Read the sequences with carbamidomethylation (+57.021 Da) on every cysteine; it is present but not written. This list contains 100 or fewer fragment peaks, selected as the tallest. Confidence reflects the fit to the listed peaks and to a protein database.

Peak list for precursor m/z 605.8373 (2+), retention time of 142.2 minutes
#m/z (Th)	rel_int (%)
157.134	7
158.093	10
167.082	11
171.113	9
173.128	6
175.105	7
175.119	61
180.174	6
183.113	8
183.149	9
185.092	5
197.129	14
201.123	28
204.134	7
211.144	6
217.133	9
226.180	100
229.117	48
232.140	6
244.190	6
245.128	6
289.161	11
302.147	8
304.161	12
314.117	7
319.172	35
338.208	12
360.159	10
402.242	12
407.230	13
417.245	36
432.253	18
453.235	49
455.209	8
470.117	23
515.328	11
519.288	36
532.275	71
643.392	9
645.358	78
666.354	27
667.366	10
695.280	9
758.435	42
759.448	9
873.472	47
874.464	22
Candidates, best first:
#1 (-17.03)-QLLDLLDIER, secure, 99%
Chemical formula: C54H91N13O18; Monoisotopic mass: 1209.6605 Da; Explained intensity: 51%; Bonds covered: 7 of 9; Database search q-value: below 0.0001; Protein's organism: Ruegeria pomeroyi; Precursor neutral mass: 1209.660 Da; Stretches of unproven order: Q1-L3
Assignments: {"175.119": "y1", "304.161": "y2", "417.245": "y3", "532.275": "y4", "645.358": "y5", "758.435": "y6", "873.472": "y7", "338.208": "b3", "453.235": "b4", "158.093": "y1-NH3", "197.129": "a2", "201.123": "internal LD-CO", "229.117": "internal LD"}

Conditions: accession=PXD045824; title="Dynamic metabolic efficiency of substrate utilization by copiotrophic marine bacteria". Organisms in this study: Alteromonas macleodii and Ruegeria pomeroyi DSS-3. Experimental condition: strain: DSS-3; material: cells; medium: acetate. Digestion was done with trypsin. The mass spectrometer was Orbitrap Fusion.